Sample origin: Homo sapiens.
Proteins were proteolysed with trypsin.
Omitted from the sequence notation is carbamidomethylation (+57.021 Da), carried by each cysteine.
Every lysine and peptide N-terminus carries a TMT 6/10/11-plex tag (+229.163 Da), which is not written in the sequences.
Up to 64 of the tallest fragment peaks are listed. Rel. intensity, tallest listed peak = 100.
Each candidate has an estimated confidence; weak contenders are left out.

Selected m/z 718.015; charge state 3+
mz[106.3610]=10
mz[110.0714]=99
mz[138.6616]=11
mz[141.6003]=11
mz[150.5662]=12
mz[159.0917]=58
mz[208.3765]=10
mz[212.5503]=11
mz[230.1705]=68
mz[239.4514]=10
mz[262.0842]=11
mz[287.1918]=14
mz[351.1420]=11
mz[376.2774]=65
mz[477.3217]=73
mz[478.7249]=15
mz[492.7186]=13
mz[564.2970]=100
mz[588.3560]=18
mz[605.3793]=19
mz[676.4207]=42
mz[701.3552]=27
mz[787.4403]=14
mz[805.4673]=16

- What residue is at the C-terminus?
  K, that is, lysine.

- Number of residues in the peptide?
  14 residues.

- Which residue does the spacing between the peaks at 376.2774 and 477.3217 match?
  Spacing 101.0443 -> threonine (T), residue mass 101.0477.

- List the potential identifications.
  - GYNHNGEWCEAQTK | confident

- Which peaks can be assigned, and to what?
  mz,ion
110.07,H immonium
159.09,W immonium
230.17,tag ion
287.19,b1
376.28,y1
477.32,y2
492.72,b7-NH3^2
564.30,b3
588.36,y3-NH3
605.38,y3
676.42,y4
701.36,b4
787.44,y5-H2O
805.47,y5

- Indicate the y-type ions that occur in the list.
  y1, y2, y3, y4 and y5.

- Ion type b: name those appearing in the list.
  b1, b3 and b4.